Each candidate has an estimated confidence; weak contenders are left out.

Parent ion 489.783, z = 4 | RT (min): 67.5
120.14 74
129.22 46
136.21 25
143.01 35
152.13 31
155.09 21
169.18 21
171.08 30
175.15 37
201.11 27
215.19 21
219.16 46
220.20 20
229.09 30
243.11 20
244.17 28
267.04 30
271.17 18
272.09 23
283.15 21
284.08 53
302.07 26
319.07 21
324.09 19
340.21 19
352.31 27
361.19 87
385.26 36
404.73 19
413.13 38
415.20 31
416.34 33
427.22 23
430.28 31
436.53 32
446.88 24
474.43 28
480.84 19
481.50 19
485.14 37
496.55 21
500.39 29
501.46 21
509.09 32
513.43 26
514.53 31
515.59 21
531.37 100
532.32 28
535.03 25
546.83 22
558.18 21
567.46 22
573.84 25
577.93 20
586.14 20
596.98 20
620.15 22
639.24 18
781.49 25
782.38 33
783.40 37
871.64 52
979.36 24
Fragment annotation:
y5: 531.37
y3: 361.19
imm F: 120.14
b3: 284.08
y9: 871.64
y1: 175.15
a2: 143.01
y9^2: 436.53
b4: 415.20
b2: 171.08
y10^2: 500.39
y5 13C: 532.32
y4: 474.43
y2-H2O: 244.17
y11^2: 573.84
Best candidate: IGIMPANIFKPGSVGIVSR
Confidence in the match: 0.99
Lower-ranked matches: n/a
Matched intensity: 35%
Bond coverage: 10 of 18
Source protein: Succinate--CoA ligase [ADP-forming] subunit alpha (sucD, A0AAX3WME1)
Location: 135-153
Neutral mass: 1955.103 Da
Order taken from the database: I1-G2, P5-I8, P11-V14, V17-S18

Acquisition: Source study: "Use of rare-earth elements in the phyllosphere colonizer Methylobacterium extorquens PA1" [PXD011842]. The sample was sourced from Methylorubrum extorquens PA1. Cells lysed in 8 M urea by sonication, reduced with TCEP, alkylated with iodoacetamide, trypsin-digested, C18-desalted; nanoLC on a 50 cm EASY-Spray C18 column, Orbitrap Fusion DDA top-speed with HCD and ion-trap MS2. Experimental condition: strain: PA1; material: bacterial cells. The proteins had been digested by trypsin. These are HCD spectra acquired on Orbitrap Fusion. The fragment scans are low resolution (about ±0.5 m/z).